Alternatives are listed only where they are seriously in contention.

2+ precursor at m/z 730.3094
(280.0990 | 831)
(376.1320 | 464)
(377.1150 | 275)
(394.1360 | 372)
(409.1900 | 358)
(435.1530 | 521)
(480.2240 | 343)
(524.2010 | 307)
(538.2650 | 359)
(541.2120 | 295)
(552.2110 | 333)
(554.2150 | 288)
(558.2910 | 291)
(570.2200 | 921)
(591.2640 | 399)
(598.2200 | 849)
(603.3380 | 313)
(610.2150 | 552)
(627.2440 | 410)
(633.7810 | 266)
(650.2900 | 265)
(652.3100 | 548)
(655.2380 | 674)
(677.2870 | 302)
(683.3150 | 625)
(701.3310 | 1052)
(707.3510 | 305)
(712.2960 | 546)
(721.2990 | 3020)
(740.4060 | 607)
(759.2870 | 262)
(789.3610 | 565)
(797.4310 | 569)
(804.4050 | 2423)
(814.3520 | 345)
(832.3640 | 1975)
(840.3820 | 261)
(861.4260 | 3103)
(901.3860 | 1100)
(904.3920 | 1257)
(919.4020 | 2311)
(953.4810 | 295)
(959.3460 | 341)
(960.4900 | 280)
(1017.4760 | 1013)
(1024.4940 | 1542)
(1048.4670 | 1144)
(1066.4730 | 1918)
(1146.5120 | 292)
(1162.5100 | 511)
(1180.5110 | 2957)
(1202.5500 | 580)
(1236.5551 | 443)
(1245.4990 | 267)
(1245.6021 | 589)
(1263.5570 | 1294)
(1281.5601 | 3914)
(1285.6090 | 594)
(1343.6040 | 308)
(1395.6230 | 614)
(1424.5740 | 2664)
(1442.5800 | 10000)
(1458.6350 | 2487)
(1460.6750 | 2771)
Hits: {"ELAHSYMSFNTC(cam)": "very strong"}
PTMs: carbamidomethylation on C12; Precursor error: +9.2 ppm; Observed mass: 1458.604 Da
Peak assignments:
- 280.0990: y2
- 394.1360: y3
- 541.2120: y4
- 759.2870: y6
- 538.2650: b5
- 701.3310: b6
- 832.3640: b7
- 919.4020: b8
- 1066.4730: b9
- 1180.5110: b10
- 1281.5601: b11
- 376.1320: y3-H2O
- 377.1150: y3-NH3
- 683.3150: b6-H2O
- 814.3520: b7-H2O
- 901.3860: b8-H2O
- 1048.4670: b9-H2O
- 1162.5100: b10-H2O
- 1263.5570: b11-H2O
- 721.2990: parent-H2O++

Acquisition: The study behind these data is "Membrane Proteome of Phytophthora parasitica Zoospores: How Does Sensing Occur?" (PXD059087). The sample was prepared from Phytophthora nicotianae. Proteolytic enzyme: trypsin. Mass spectrometer used: timsTOF Pro.